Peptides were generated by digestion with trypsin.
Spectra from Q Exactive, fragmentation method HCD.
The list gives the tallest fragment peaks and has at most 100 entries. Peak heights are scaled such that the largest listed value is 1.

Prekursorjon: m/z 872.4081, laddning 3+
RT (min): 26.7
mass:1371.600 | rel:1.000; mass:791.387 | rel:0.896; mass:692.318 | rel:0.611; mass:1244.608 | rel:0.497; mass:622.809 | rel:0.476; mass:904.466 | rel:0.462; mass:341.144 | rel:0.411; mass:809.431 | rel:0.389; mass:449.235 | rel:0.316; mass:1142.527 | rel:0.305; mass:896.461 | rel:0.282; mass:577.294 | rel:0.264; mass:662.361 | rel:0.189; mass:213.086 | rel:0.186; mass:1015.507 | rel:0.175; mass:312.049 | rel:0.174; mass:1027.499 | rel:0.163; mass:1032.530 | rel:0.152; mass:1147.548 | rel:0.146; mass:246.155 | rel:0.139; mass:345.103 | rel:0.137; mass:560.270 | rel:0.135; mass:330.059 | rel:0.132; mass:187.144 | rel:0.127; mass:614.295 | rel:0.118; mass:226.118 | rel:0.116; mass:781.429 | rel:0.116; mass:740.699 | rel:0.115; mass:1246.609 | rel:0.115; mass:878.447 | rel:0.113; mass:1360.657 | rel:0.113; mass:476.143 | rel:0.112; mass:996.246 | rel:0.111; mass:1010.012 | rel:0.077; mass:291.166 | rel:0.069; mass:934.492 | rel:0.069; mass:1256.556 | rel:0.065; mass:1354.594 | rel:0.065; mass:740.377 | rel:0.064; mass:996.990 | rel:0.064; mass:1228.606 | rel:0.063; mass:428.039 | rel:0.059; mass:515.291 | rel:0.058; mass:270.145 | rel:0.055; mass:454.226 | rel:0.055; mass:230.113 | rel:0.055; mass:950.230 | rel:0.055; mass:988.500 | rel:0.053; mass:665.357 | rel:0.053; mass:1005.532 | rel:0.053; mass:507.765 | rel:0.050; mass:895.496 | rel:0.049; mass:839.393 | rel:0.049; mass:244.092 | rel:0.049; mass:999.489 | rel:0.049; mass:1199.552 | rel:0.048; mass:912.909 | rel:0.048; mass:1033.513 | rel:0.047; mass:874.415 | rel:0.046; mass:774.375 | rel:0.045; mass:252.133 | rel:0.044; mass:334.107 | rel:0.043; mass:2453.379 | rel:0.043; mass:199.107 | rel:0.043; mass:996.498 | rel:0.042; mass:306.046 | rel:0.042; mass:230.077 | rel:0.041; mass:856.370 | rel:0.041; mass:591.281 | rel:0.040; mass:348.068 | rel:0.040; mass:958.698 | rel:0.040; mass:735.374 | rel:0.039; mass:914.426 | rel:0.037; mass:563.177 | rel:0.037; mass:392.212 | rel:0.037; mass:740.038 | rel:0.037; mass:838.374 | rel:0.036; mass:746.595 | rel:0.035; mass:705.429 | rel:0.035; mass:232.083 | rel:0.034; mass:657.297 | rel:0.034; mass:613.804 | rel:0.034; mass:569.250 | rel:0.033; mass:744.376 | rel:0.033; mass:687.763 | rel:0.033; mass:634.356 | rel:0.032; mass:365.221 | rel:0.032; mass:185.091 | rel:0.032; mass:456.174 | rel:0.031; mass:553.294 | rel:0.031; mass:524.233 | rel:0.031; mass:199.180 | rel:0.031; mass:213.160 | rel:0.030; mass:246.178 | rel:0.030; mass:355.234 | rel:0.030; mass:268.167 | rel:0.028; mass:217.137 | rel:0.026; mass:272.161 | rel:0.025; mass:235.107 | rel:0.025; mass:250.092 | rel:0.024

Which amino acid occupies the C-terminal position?
K, that is, lysine.

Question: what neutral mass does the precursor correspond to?
Result 2614.202 Da; calc: (m/z − 1.00728) × 3.

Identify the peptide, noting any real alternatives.
1. GRITSFFSMDGGDPDQIVDQGTGSK (0.99)

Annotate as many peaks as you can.
291.17 → y3
392.21 → y4
449.24 → y5
577.29 → y6
692.32 → y7
791.39 → y8
904.47 → y9
1032.53 → y10
1147.55 → y11
1244.61 → y12
622.81 → y12^2
515.29 → b5
662.36 → b6
809.43 → b7
896.46 → b8
1027.50 → b9
1142.53 → b10
1199.55 → b11
1256.56 → b12
1371.60 → b13
856.37 → b16^2
912.91 → b17^2
560.27 → y6-NH3
1015.51 → y10-NH3
507.77 → y10-H2O^2
613.80 → y12-H2O^2
614.30 → y12-NH3^2
878.45 → b8-H2O
781.43 → a7
185.09 → int DP-CO
213.09 → int DP
213.16 → int IV
230.08 → int DGG
235.11 → int SF
244.09 → int DQ
334.11 → int SMD
341.14 → int PDQ
345.10 → int DGGD
454.23 → int PDQI
456.17 → int DPDQ
553.29 → int PDQIV

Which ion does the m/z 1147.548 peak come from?
m/z 1147.548 corresponds to y11, i.e. the last 11 residues (DQIVDQGTGSK), charge 1+.

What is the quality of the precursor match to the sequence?
Error in ppm: +2.1 (calculated m/z 872.4063).

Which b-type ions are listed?
b5, b6, b7, b8, b9, b10, b11, b12, b13, b16 and b17.

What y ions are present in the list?
y3, y4, y5, y6, y7, y8, y9, y10, y11 and y12.